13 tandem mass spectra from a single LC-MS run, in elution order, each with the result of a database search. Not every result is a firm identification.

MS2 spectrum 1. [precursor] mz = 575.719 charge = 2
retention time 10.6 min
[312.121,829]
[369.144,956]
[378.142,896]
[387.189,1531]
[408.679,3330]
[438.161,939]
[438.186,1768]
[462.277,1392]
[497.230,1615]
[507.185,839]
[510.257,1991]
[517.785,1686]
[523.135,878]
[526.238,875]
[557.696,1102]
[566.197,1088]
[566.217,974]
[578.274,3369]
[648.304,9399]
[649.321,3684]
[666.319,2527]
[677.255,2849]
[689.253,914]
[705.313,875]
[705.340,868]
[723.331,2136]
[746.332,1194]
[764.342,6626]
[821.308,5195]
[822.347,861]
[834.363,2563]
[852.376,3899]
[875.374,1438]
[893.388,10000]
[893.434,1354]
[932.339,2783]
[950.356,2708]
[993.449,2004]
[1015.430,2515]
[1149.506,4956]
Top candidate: EAEGSS(+79.97)AEYK (fairly confident) or EAEGS(+79.97)SAEYK (doubtful)
Chemical formula: C44H68N11O23P
Share of listed intensity explained: 27%
Observed mass: 1149.423 Da
Interpreted peaks for the leading candidate:
[312.121,829] <b(3)-H2O>
[369.144,956] <b(4)-H2O>
[378.142,896] <?>
[387.189,1531] <?>
[408.679,3330] <?>
[438.161,939] <?>
[438.186,1768] <?>
[462.277,1392] <?>
[497.230,1615] <?>
[507.185,839] <?>
[510.257,1991] <y(4)>
[517.785,1686] <?>
[523.135,878] <?>
[526.238,875] <?>
[557.696,1102] <?>
[566.197,1088] <?>
[566.217,974] <?>
[578.274,3369] <?>
[648.304,9399] <?>
[649.321,3684] <?>
[666.319,2527] <y(6)-H3PO4>
[677.255,2849] <y(5)>
[689.253,914] <?>
[705.313,875] <?>
[705.340,868] <?>
[723.331,2136] <y(7)-H3PO4>
[746.332,1194] <?>
[764.342,6626] <?>
[821.308,5195] <y(7)>
[822.347,861] <?>
[834.363,2563] <?>
[852.376,3899] <y(8)-H3PO4>
[875.374,1438] <?>
[893.388,10000] <?>
[893.434,1354] <?>
[932.339,2783] <y(8)-H2O>
[950.356,2708] <y(8)>
[993.449,2004] <?>
[1015.430,2515] <?>
[1149.506,4956] <?>

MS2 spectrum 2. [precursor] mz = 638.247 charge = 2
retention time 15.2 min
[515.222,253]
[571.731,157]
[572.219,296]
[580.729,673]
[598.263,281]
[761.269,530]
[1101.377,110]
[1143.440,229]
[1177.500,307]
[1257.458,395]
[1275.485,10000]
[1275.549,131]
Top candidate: DQRDPMY(+79.97)DR (fairly confident)
Chemical formula: C48H75N16O21PS
Share of listed intensity explained: 92%
Observed mass: 1274.479 Da
Interpreted peaks:
[515.222,253] <b(4)>
[571.731,157] <y(8)-H2O²⁺>
[572.219,296] <y(8)-NH3²⁺>
[580.729,673] <y(8)²⁺>
[598.263,281] <?>
[761.269,530] <y(5)>
[1101.377,110] <b(8)>
[1143.440,229] <y(8)-NH3>
[1177.500,307] <?>
[1257.458,395] <?>
[1275.485,10000] <p>
[1275.549,131] <?>

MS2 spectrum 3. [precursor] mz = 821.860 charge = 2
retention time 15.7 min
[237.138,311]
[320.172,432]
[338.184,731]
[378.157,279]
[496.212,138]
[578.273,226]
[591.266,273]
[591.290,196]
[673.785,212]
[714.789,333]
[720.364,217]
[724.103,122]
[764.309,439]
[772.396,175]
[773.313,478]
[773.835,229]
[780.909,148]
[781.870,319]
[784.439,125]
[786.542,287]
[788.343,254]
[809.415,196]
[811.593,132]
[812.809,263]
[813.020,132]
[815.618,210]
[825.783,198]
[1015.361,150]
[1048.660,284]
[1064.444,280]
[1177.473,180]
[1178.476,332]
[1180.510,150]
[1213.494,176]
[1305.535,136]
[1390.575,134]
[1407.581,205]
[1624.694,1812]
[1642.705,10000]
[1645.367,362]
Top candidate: VHTQETLY(+79.97)QC(+57.02)QR (fairly confident)
Chemical formula: C65H104N21O25PS
Share of listed intensity explained: 58%
Observed mass: 1641.705 Da
Interpreted peaks:
[237.138,311] <b(2)>
[320.172,432] <b(3)-H2O>
[338.184,731] <b(3)>
[378.157,279] <?>
[496.212,138] <?>
[578.273,226] <?>
[591.266,273] <y(4)>
[591.290,196] <?>
[673.785,212] <?>
[714.789,333] <?>
[720.364,217] <?>
[724.103,122] <?>
[764.309,439] <?>
[772.396,175] <?>
[773.313,478] <?>
[773.835,229] <?>
[780.909,148] <?>
[781.870,319] <?>
[784.439,125] <?>
[786.542,287] <?>
[788.343,254] <?>
[809.415,196] <b(7)>
[811.593,132] <?>
[812.809,263] <?>
[813.020,132] <?>
[815.618,210] <?>
[825.783,198] <?>
[1015.361,150] <?>
[1048.660,284] <?>
[1064.444,280] <?>
[1177.473,180] <y(8)>
[1178.476,332] <?>
[1180.510,150] <b(9)>
[1213.494,176] <?>
[1305.535,136] <y(9)>
[1390.575,134] <?>
[1407.581,205] <?>
[1624.694,1812] <?>
[1642.705,10000] <p>
[1645.367,362] <?>

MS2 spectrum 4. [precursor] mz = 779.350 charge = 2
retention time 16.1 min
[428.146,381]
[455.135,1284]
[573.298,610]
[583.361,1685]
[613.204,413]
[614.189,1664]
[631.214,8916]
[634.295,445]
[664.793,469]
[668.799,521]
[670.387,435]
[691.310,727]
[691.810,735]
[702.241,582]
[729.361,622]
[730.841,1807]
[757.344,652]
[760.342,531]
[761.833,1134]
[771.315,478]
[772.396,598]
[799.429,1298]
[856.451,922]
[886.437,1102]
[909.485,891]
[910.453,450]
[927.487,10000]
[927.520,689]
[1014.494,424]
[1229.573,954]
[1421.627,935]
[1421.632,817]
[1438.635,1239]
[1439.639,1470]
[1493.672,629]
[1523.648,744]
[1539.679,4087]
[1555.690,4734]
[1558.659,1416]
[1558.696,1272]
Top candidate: KVQQVSEGAPY(+79.97)NGT (confident)
Chemical formula: C63H101N18O26P
Share of listed intensity explained: 55%
Observed mass: 1556.685 Da
Interpreted peaks:
[428.146,381] <?>
[455.135,1284] <PY(+79.97)N internal>
[573.298,610] <?>
[583.361,1685] <b(5)>
[613.204,413] <y(5)-H2O>
[614.189,1664] <y(5)-NH3>
[631.214,8916] <y(5)>
[634.295,445] <b(11)²⁺>
[664.793,469] <?>
[668.799,521] <?>
[670.387,435] <b(6)>
[691.310,727] <b(12)²⁺>
[691.810,735] <b(12)²⁺+i>
[702.241,582] <?>
[729.361,622] <?>
[730.841,1807] <?>
[757.344,652] <?>
[760.342,531] <?>
[761.833,1134] <?>
[771.315,478] <?>
[772.396,598] <?>
[799.429,1298] <b(7)>
[856.451,922] <b(8)>
[886.437,1102] <?>
[909.485,891] <b(9)-H2O>
[910.453,450] <b(9)-NH3>
[927.487,10000] <b(9)>
[927.520,689] <?>
[1014.494,424] <?>
[1229.573,954] <?>
[1421.627,935] <?>
[1421.632,817] <?>
[1438.635,1239] <b(13)>
[1439.639,1470] <b(13)+i>
[1493.672,629] <?>
[1523.648,744] <?>
[1539.679,4087] <?>
[1555.690,4734] <?>
[1558.659,1416] <?>
[1558.696,1272] <?>

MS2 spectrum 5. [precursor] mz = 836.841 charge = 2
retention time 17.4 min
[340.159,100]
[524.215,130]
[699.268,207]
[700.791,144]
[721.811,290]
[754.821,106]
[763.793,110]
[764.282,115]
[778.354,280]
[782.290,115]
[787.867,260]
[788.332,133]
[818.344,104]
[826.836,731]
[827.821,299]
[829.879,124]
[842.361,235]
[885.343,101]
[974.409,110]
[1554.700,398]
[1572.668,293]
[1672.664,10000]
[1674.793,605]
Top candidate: DDY(+79.97)RVHC(+57.02)EELEK (fairly confident)
Chemical formula: C66H102N19O28PS
Share of listed intensity explained: 73%
Observed mass: 1671.667 Da
Interpreted peaks:
[340.159,100] <?>
[524.215,130] <?>
[699.268,207] <b(10)²⁺>
[700.791,144] <?>
[721.811,290] <y(10)²⁺>
[754.821,106] <?>
[763.793,110] <b(11)²⁺>
[764.282,115] <?>
[778.354,280] <?>
[782.290,115] <?>
[787.867,260] <?>
[788.332,133] <?>
[818.344,104] <?>
[826.836,731] <?>
[827.821,299] <p-H2O²⁺>
[829.879,124] <?>
[842.361,235] <?>
[885.343,101] <?>
[974.409,110] <?>
[1554.700,398] <?>
[1572.668,293] <?>
[1672.664,10000] <p>
[1674.793,605] <?>

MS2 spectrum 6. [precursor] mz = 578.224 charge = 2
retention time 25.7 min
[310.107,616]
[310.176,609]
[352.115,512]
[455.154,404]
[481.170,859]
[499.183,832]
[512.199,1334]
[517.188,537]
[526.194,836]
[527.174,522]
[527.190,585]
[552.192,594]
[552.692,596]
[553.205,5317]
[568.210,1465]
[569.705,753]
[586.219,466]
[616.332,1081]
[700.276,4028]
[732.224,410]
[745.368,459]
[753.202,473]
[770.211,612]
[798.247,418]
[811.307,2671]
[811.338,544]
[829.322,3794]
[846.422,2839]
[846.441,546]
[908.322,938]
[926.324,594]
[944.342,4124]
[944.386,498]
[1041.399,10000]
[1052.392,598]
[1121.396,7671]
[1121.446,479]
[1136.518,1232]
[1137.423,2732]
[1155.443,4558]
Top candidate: NPDEFY(+79.97)YK (fairly confident) or NPDEFYY(+79.97)K (doubtful)
Chemical formula: C51H67N10O19P
Share of listed intensity explained: 57%
Observed mass: 1154.433 Da
Interpreted peaks for the leading candidate:
[310.107,616] <b(3)-NH3>
[310.176,609] <y(2)>
[352.115,512] <?>
[455.154,404] <?>
[481.170,859] <?>
[499.183,832] <?>
[512.199,1334] <y(7)-H2O²⁺>
[517.188,537] <?>
[526.194,836] <?>
[527.174,522] <?>
[527.190,585] <?>
[552.192,594] <?>
[552.692,596] <?>
[553.205,5317] <y(3)>
[568.210,1465] <?>
[569.705,753] <p-NH3²⁺>
[586.219,466] <b(5)-NH3>
[616.332,1081] <?>
[700.276,4028] <y(4)>
[732.224,410] <PDEFY(+79.97) internal>
[745.368,459] <?>
[753.202,473] <?>
[770.211,612] <?>
[798.247,418] <?>
[811.307,2671] <y(5)-H2O>
[811.338,544] <?>
[829.322,3794] <y(5)>
[846.422,2839] <?>
[846.441,546] <?>
[908.322,938] <?>
[926.324,594] <?>
[944.342,4124] <y(6)>
[944.386,498] <?>
[1041.399,10000] <y(7)>
[1052.392,598] <?>
[1121.396,7671] <?>
[1121.446,479] <?>
[1136.518,1232] <?>
[1137.423,2732] <?>
[1155.443,4558] <p>

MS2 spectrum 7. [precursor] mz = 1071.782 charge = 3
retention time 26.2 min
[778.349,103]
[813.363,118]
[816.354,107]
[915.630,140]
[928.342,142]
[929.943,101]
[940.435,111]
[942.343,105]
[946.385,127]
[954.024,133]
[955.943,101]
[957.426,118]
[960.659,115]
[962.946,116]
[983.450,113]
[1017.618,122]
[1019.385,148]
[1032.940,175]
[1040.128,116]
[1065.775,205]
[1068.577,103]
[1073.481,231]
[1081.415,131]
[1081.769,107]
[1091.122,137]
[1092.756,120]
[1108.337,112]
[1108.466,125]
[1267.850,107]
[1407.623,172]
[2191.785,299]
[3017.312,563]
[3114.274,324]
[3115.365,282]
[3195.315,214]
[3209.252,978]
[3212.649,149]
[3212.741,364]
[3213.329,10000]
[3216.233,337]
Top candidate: SHMSGS(+79.97)PGPGGSNTAPSTPVIGGS(+79.97)DKPGMEEK (doubtful) or S(+79.97)HMSGSPGPGGSNTAPSTPVIGGS(+79.97)DKPGMEEK (doubtful) or SHMSGS(+79.97)PGPGGSNTAPST(+79.97)PVIGGSDKPGMEEK (doubtful) or S(+79.97)HMSGSPGPGGSNTAPST(+79.97)PVIGGSDKPGMEEK (doubtful)
Observed mass: 3212.324 Da
Interpreted peaks for the leading candidate:
[778.349,103] <?>
[813.363,118] <?>
[816.354,107] <?>
[915.630,140] <?>
[928.342,142] <?>
[929.943,101] <?>
[940.435,111] <y(18)²⁺>
[942.343,105] <?>
[946.385,127] <?>
[954.024,133] <?>
[955.943,101] <?>
[957.426,118] <?>
[960.659,115] <?>
[962.946,116] <?>
[983.450,113] <?>
[1017.618,122] <?>
[1019.385,148] <?>
[1032.940,175] <?>
[1040.128,116] <?>
[1065.775,205] <p-H2O³⁺>
[1068.577,103] <?>
[1073.481,231] <?>
[1081.415,131] <?>
[1081.769,107] <?>
[1091.122,137] <?>
[1092.756,120] <?>
[1108.337,112] <?>
[1108.466,125] <?>
[1267.850,107] <?>
[1407.623,172] <?>
[2191.785,299] <?>
[3017.312,563] <?>
[3114.274,324] <?>
[3115.365,282] <?>
[3195.315,214] <?>
[3209.252,978] <?>
[3212.649,149] <?>
[3212.741,364] <?>
[3213.329,10000] <p>
[3216.233,337] <?>

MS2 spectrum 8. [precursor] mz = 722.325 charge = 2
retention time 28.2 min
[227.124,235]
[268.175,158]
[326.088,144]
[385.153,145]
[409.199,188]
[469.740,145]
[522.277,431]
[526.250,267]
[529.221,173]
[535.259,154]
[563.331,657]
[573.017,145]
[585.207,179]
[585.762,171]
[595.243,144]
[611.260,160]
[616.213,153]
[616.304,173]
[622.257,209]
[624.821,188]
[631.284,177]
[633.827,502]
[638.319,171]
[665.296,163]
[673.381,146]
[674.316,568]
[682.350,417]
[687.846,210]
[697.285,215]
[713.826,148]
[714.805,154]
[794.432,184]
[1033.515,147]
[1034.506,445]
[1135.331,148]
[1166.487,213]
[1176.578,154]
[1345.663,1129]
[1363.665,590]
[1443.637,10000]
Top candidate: SRS(+79.97)PPTSELMMK (tentative) or S(+79.97)RSPPTSELMMK (doubtful)
Observed mass: 1442.635 Da
Interpreted peaks for the leading candidate:
[227.124,235] <?>
[268.175,158] <?>
[326.088,144] <?>
[385.153,145] <?>
[409.199,188] <y(3)>
[469.740,145] <?>
[522.277,431] <y(4)>
[526.250,267] <?>
[529.221,173] <?>
[535.259,154] <?>
[563.331,657] <?>
[573.017,145] <?>
[585.207,179] <?>
[585.762,171] <?>
[595.243,144] <?>
[611.260,160] <?>
[616.213,153] <?>
[616.304,173] <?>
[622.257,209] <?>
[624.821,188] <?>
[631.284,177] <?>
[633.827,502] <?>
[638.319,171] <?>
[665.296,163] <?>
[673.381,146] <?>
[674.316,568] <?>
[682.350,417] <?>
[687.846,210] <?>
[697.285,215] <?>
[713.826,148] <?>
[714.805,154] <?>
[794.432,184] <?>
[1033.515,147] <y(9)>
[1034.506,445] <?>
[1135.331,148] <?>
[1166.487,213] <b(10)>
[1176.578,154] <?>
[1345.663,1129] <?>
[1363.665,590] <?>
[1443.637,10000] <p>

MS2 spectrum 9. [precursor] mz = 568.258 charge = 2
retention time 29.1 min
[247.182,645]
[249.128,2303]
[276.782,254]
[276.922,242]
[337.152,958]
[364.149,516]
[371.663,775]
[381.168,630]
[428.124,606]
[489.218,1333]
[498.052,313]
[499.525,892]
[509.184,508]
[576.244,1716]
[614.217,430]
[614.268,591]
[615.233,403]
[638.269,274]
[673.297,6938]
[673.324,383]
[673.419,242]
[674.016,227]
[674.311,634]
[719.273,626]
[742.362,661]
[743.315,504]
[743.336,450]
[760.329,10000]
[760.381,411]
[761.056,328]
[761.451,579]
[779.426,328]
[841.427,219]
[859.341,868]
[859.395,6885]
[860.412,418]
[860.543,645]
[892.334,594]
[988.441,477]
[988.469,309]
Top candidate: FEVSPSY(+79.97)VK (confident)
Chemical formula: C50H75N10O18P
Share of listed intensity explained: 61%
Observed mass: 1134.501 Da
Interpreted peaks:
[247.182,645] <?>
[249.128,2303] <?>
[276.782,254] <?>
[276.922,242] <?>
[337.152,958] <y(5)²⁺>
[364.149,516] <?>
[371.663,775] <y(6)-H2O²⁺>
[381.168,630] <?>
[428.124,606] <PSY(+79.97) internal>
[489.218,1333] <?>
[498.052,313] <?>
[499.525,892] <?>
[509.184,508] <?>
[576.244,1716] <y(4)>
[614.217,430] <?>
[614.268,591] <?>
[615.233,403] <?>
[638.269,274] <?>
[673.297,6938] <y(5)>
[673.324,383] <?>
[673.419,242] <?>
[674.016,227] <?>
[674.311,634] <?>
[719.273,626] <?>
[742.362,661] <?>
[743.315,504] <?>
[743.336,450] <?>
[760.329,10000] <y(6)>
[760.381,411] <?>
[761.056,328] <?>
[761.451,579] <?>
[779.426,328] <?>
[841.427,219] <?>
[859.341,868] <?>
[859.395,6885] <y(7)>
[860.412,418] <?>
[860.543,645] <?>
[892.334,594] <?>
[988.441,477] <y(8)>
[988.469,309] <?>

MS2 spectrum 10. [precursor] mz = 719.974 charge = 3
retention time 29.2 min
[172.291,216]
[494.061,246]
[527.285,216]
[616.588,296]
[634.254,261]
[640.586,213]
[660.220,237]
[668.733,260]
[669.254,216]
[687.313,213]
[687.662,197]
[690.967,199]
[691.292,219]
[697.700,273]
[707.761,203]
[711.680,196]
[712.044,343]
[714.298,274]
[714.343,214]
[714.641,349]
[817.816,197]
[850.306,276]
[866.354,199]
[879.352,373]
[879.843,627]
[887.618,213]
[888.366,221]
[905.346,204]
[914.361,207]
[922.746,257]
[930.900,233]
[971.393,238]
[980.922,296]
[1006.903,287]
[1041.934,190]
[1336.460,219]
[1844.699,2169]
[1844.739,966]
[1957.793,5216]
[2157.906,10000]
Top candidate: SLLSGNHIAY(+79.97)DY(+79.97)HPPADK (fairly confident)
Chemical formula: C90H134N24O34P2
Share of listed intensity explained: 71%
Observed mass: 2156.900 Da
Interpreted peaks:
[172.291,216] <?>
[494.061,246] <?>
[527.285,216] <y(5)>
[616.588,296] <?>
[634.254,261] <?>
[640.586,213] <?>
[660.220,237] <y(10)-NH3²⁺>
[668.733,260] <y(10)²⁺>
[669.254,216] <?>
[687.313,213] <p-H3PO4³⁺>
[687.662,197] <?>
[690.967,199] <y(17)³⁺>
[691.292,219] <?>
[697.700,273] <?>
[707.761,203] <?>
[711.680,196] <?>
[712.044,343] <?>
[714.298,274] <p-NH3³⁺>
[714.343,214] <?>
[714.641,349] <?>
[817.816,197] <?>
[850.306,276] <?>
[866.354,199] <?>
[879.352,373] <y(14)²⁺>
[879.843,627] <?>
[887.618,213] <?>
[888.366,221] <?>
[905.346,204] <?>
[914.361,207] <?>
[922.746,257] <?>
[930.900,233] <?>
[971.393,238] <?>
[980.922,296] <?>
[1006.903,287] <?>
[1041.934,190] <?>
[1336.460,219] <y(10)>
[1844.699,2169] <y(15)>
[1844.739,966] <?>
[1957.793,5216] <y(16)>
[2157.906,10000] <p>

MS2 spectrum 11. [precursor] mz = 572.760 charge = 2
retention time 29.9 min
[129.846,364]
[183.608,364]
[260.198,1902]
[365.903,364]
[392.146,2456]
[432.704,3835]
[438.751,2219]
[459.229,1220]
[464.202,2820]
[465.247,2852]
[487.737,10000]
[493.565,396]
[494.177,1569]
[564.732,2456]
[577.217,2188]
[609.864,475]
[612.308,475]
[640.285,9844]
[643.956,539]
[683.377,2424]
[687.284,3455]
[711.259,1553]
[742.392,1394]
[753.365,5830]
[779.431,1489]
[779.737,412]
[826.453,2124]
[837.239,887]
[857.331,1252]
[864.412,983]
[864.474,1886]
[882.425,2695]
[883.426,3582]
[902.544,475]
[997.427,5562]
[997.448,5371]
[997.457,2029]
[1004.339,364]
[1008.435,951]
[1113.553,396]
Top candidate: FDELY(+79.97)HLK (confident)
Chemical formula: C51H74N11O17P
Share of listed intensity explained: 36%
Observed mass: 1143.505 Da
Interpreted peaks:
[129.846,364] <?>
[183.608,364] <?>
[260.198,1902] <y(2)>
[365.903,364] <?>
[392.146,2456] <b(3)>
[432.704,3835] <y(6)-H2O²⁺>
[438.751,2219] <?>
[459.229,1220] <?>
[464.202,2820] <?>
[465.247,2852] <?>
[487.737,10000] <?>
[493.565,396] <?>
[494.177,1569] <?>
[564.732,2456] <?>
[577.217,2188] <?>
[609.864,475] <?>
[612.308,475] <?>
[640.285,9844] <y(4)>
[643.956,539] <?>
[683.377,2424] <?>
[687.284,3455] <?>
[711.259,1553] <?>
[742.392,1394] <?>
[753.365,5830] <y(5)>
[779.431,1489] <?>
[779.737,412] <?>
[826.453,2124] <?>
[837.239,887] <?>
[857.331,1252] <?>
[864.412,983] <y(6)-H2O>
[864.474,1886] <?>
[882.425,2695] <y(6)>
[883.426,3582] <?>
[902.544,475] <?>
[997.427,5562] <?>
[997.448,5371] <y(7)>
[997.457,2029] <?>
[1004.339,364] <?>
[1008.435,951] <?>
[1113.553,396] <?>

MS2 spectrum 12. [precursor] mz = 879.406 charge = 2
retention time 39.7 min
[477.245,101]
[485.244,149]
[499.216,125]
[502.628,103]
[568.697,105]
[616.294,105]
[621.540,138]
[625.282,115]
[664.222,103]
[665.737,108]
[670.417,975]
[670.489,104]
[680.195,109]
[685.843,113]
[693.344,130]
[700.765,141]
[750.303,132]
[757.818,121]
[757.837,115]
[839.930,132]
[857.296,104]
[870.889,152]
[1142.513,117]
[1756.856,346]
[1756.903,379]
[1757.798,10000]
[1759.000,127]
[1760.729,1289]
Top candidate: HFTVMNY(+79.97)DPDVVLK (tentative)
Observed mass: 1756.797 Da
Interpreted peaks:
[477.245,101] <?>
[485.244,149] <b(4)>
[499.216,125] <?>
[502.628,103] <?>
[568.697,105] <?>
[616.294,105] <b(5)>
[621.540,138] <?>
[625.282,115] <?>
[664.222,103] <?>
[665.737,108] <?>
[670.417,975] <y(6)>
[670.489,104] <?>
[680.195,109] <?>
[685.843,113] <?>
[693.344,130] <?>
[700.765,141] <?>
[750.303,132] <?>
[757.818,121] <?>
[757.837,115] <?>
[839.930,132] <?>
[857.296,104] <?>
[870.889,152] <p-NH3²⁺>
[1142.513,117] <y(9)>
[1756.856,346] <?>
[1756.903,379] <?>
[1757.798,10000] <p>
[1759.000,127] <?>
[1760.729,1289] <?>

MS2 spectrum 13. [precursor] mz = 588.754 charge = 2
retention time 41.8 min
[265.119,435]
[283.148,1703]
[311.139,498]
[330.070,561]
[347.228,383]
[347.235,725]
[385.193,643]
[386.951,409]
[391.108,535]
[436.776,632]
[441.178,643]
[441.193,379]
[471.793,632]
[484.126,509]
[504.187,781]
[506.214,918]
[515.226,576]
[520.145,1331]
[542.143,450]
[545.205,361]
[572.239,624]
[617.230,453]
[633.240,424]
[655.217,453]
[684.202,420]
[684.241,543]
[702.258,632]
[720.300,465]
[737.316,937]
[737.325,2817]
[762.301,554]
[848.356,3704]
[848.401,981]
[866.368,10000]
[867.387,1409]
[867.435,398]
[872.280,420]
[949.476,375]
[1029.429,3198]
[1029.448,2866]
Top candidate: FYEFY(+79.97)LSK (confident)
Chemical formula: C56H74N9O17P
Share of listed intensity explained: 55%
Observed mass: 1175.493 Da
Interpreted peaks:
[265.119,435] <?>
[283.148,1703] <?>
[311.139,498] <b(2)>
[330.070,561] <?>
[347.228,383] <y(3)>
[347.235,725] <?>
[385.193,643] <?>
[386.951,409] <?>
[391.108,535] <?>
[436.776,632] <?>
[441.178,643] <?>
[441.193,379] <?>
[471.793,632] <?>
[484.126,509] <?>
[504.187,781] <FY(+79.97)L internal>
[506.214,918] <y(7)-H2O²⁺>
[515.226,576] <y(7)²⁺>
[520.145,1331] <EFY(+79.97) internal>
[542.143,450] <?>
[545.205,361] <?>
[572.239,624] <?>
[617.230,453] <?>
[633.240,424] <?>
[655.217,453] <?>
[684.202,420] <?>
[684.241,543] <?>
[702.258,632] <?>
[720.300,465] <y(5)-NH3>
[737.316,937] <?>
[737.325,2817] <y(5)>
[762.301,554] <?>
[848.356,3704] <y(6)-H2O>
[848.401,981] <?>
[866.368,10000] <y(6)>
[867.387,1409] <?>
[867.435,398] <?>
[872.280,420] <?>
[949.476,375] <?>
[1029.429,3198] <y(7)>
[1029.448,2866] <?>

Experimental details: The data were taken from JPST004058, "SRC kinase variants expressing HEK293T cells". Source organism: Homo sapiens. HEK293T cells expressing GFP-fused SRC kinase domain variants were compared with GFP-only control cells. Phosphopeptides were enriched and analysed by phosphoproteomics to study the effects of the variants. Protein digestion was performed with trypsin.